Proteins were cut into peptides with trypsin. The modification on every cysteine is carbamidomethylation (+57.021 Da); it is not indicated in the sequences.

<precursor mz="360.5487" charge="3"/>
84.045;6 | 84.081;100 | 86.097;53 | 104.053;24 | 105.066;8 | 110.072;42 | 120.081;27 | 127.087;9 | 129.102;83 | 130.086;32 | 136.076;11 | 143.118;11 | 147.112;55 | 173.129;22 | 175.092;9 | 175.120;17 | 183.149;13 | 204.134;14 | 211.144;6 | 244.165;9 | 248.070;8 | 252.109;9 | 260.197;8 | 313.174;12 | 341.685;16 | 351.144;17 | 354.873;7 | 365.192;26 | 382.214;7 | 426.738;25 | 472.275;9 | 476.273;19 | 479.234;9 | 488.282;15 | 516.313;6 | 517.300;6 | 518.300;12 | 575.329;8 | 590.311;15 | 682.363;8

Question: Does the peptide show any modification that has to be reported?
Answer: No reportable modification.

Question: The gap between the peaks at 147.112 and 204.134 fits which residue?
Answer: The gap equals 57.022 and corresponds to glycine (G), which has a residue mass of 57.021.

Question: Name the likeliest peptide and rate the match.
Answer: KVGLGHGNLGK
Conf.: 99%

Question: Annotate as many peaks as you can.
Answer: 84.081 -> K-NH3 immonium, 86.097 -> L/I immonium, 110.072 -> H immonium, 129.102 -> y1-H2O, 130.086 -> y1-NH3, 147.112 -> y1, 204.134 -> y2, 211.144 -> b2-NH3, 252.109 -> int. GHG, 313.174 -> y6^2, 341.685 -> y7^2, 354.873 -> p-NH3^3, 365.192 -> int. GLGH, 382.214 -> b8^2, 426.738 -> y9^2, 476.273 -> y10^2, 488.282 -> y5, 575.329 -> b6-NH3, 682.363 -> y7

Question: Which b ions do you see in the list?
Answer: b8.

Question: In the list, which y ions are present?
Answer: y1, y2, y5, y6, y7, y9 and y10.

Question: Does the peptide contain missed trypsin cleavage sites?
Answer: Cleavage did not occur after K1; the total is 1.

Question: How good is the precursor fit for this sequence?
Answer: Taking 360.5489 as the calculated m/z, the error equals -0.4 ppm.